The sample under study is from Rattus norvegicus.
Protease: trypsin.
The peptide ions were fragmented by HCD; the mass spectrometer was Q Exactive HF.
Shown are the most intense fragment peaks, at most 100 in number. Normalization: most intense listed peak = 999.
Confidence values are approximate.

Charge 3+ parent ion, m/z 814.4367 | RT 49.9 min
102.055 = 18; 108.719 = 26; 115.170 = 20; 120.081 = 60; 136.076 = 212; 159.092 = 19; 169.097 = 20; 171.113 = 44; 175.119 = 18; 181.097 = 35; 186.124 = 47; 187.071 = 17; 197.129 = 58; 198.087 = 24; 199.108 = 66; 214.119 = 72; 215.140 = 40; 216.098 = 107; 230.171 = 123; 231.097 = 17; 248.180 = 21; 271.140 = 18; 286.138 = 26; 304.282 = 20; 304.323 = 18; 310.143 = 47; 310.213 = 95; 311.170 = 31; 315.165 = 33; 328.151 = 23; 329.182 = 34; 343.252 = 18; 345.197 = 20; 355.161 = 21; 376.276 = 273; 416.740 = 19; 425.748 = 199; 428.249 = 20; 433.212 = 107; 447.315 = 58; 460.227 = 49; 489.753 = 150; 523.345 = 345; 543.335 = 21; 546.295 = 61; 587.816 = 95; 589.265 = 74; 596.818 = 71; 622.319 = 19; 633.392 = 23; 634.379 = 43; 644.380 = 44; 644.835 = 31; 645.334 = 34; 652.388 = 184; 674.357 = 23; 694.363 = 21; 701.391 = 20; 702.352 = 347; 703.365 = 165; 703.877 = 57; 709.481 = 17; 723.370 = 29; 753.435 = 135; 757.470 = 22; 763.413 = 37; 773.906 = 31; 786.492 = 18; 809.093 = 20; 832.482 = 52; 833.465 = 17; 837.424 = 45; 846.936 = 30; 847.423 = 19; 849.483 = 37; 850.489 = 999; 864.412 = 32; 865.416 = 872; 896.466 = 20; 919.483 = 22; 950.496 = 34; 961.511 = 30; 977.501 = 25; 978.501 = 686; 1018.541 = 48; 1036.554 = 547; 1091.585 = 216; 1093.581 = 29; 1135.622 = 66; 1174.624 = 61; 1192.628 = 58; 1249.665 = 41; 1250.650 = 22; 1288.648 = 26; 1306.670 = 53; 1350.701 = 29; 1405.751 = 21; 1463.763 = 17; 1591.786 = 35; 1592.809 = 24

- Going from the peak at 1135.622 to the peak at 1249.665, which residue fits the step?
  The match is asparagine (N): gap 114.043, residue mass 114.043.

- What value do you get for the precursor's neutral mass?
  It comes to 2440.288 Da, via (m/z − 1.00728) × 3.

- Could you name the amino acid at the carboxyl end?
  The residue is lysine (K).

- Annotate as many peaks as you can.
  376.28 y1 +K[+229.1629]
523.35 y2 +F
652.39 y3 +E
753.44 y4 +T
850.49 y5 +P
425.75 y5²⁺
1036.55 y7 +GE
1135.62 y8 +V
1249.67 y9 +N
1350.70 y10 +T
345.20 b1 +[+229.1629]-D
460.23 b2 +D
589.27 b3 +E
702.35 b4 +L
865.42 b5 +Y
978.50 b6 +I
1091.59 b7 +L
1192.63 b8 +T
1306.67 b9 +N
1405.75 b10 +V
634.38 y3-H2O
832.48 y5-H2O
833.47 y5-NH3
416.74 y5-H2O²⁺
1018.54 y7-H2O
1174.62 b8-H2O
674.36 a4
837.42 a5
171.11 internal PT-CO
181.10 internal PT-H2O
186.12 internal NV-CO
187.07 internal GE
197.13 internal LT-H2O
198.09 internal TN-H2O
199.11 internal PT
214.12 internal NV
215.14 internal LT
216.10 internal TN
231.10 internal TE
271.14 internal NVG
286.14 internal VGE
310.14 internal EPT-H2O
311.17 internal LTN-H2O
315.17 internal TNV
328.15 internal EPT
329.18 internal LTN
428.25 internal LTNV
102.06 imm. E
120.08 imm. F
136.08 imm. Y
230.17 whole tag

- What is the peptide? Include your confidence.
  [+229.1629]-DDELYILTNVGEPTEFK[+229.1629]
Confidence in the match: 0.99

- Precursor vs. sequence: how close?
  From the calculated m/z, 814.4332, an error of +4.2 ppm follows.